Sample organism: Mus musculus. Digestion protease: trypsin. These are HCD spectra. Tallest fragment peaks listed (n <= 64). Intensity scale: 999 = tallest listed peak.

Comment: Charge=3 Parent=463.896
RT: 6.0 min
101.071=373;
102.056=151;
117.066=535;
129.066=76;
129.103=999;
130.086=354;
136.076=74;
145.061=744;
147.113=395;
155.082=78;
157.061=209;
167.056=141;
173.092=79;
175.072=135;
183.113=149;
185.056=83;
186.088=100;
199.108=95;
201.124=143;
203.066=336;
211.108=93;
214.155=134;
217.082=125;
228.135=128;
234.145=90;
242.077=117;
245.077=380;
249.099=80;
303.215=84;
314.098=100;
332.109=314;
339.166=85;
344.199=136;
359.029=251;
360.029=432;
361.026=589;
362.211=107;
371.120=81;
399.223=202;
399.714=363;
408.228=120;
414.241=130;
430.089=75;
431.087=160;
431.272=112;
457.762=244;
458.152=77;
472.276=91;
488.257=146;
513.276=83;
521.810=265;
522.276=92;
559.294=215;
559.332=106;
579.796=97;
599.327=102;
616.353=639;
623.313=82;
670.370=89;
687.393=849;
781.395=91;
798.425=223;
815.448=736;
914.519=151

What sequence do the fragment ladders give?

The 3+ precursor ion, m/z 463.896, has neutral mass 1388.666 Da.

Reading the y ions from the C-terminus, with water plus a proton (19.018) as the start:
y1 147.113: +128.095 = K
y2 303.215: +156.102 = R
y3 431.272: +128.057 = Q
y4 559.332: +128.060 = Q
y5 616.353: +57.021 = G
y6 687.393: +71.040 = A
y7 815.448: +128.055 = Q
y8 914.519: +99.071 = V
Interval from the last y ion to the full peptide (MH+): 475.15 = residues left unassigned

These singly charged ions give only part of the sequence: <gap 475.15>VQAGQQRK.

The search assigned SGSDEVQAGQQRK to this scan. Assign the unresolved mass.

SGSDE weighs 475.155, for the gap of 475.15.
Calculated mass 1388.664 Da; observed 1388.666 Da.

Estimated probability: 0.99
Marked peaks: 129.103 y1-H2O | 687.393 y6 | 145.061 b2 | 815.448 y7 | 616.353 y5 | 117.066 a2 | 147.113 y1 | 245.077 DE internal | 101.071 Imm-Q | 399.714 y7-NH3^2 | 130.086 y1-NH3 | 203.066 SD internal | 332.109 SDE internal | 457.762 y8^2 | 798.425 y7-NH3 | 102.056 Imm-E | 914.519 y8 | 344.199 y6^2 | 175.072 SD-CO internal | 414.241 y3-NH3 | 228.135 VQ internal | 217.082 DE-CO internal | 408.228 y7^2 | 431.272 y3 | 559.332 y4 | 599.327 y5-NH3 | 186.088 GQ internal | 314.098 SDE-H2O internal | 579.796 y10^2 | 670.370 y6-NH3 | 303.215 y2 | 185.056 SD-H2O internal | 513.276 y9-H2O^2 | 623.313 y11^2 | 458.152 b5-H2O | 129.066 AG internal